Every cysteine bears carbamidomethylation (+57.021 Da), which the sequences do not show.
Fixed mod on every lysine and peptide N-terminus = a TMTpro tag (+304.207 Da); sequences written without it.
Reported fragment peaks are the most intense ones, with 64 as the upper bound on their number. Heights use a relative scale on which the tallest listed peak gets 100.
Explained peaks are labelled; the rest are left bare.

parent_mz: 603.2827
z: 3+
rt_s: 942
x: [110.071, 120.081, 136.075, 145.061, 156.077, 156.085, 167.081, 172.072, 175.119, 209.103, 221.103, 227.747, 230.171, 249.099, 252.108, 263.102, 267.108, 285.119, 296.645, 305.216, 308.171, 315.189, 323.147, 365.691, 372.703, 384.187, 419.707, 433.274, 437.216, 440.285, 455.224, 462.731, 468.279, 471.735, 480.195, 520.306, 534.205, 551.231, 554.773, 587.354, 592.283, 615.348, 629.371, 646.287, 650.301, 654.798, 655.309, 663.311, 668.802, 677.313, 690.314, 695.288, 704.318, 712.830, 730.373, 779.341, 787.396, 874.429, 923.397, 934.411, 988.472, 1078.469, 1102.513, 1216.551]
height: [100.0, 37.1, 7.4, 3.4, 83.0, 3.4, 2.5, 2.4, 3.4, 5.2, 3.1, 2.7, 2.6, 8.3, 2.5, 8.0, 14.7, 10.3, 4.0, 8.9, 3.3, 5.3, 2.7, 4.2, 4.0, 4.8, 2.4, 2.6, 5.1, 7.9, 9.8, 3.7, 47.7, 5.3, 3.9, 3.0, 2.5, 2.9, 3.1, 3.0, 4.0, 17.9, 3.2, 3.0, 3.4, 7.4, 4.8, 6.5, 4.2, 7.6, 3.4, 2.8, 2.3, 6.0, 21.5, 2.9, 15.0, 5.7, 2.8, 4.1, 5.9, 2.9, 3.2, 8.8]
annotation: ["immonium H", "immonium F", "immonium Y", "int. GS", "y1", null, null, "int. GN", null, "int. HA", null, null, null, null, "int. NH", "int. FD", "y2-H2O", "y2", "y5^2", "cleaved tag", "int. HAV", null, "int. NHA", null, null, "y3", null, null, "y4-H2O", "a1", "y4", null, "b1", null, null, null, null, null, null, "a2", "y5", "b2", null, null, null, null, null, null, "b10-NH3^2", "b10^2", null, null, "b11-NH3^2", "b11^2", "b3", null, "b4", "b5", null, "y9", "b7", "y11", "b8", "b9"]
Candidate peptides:
  YFDGSGGNNHAVEH, probability 0.99
Modifications: only the fixed ones
Monoisotopic mass: 1806.8246 Da
Precursor error: +0.9 ppm
Matched intensity: 81%
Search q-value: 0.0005
From protein: Ubiquitin carboxyl-terminal hydrolase 5 (USP5, P45974)
Location: 223-236
Neutral mass: 1806.826 Da
Order not shown by the fragments: none

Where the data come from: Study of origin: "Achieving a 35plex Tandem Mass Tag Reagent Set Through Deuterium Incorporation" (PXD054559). In terms of species, the sample is from Homo sapiens. The sample: material: cells. The proteins were cleaved with trypsin. Fragmented using HCD.